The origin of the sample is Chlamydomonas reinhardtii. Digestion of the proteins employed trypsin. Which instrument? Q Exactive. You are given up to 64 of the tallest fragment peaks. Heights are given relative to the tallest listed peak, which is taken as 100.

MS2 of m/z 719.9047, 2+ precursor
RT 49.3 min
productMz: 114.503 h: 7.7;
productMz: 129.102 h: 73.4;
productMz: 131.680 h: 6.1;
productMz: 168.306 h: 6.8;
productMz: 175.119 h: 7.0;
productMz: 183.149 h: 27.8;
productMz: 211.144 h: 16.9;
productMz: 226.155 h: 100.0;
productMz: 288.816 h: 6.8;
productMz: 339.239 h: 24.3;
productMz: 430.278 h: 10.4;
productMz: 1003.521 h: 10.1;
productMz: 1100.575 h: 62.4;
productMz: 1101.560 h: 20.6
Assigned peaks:
175.119,y1
430.278,y4
1003.521,y10
1100.575,y11
211.144,b2
339.239,b3
183.149,a2
226.155,PK internal
Best hit: LPKPASTGQEAALR [0.90]
Modifications: none; Mass error: +0.6 ppm; Matched intensity: 68%; Bonds covered: 5 of 13; Taxon: Chlamydomonas reinhardtii; Neutral mass: 1437.795 Da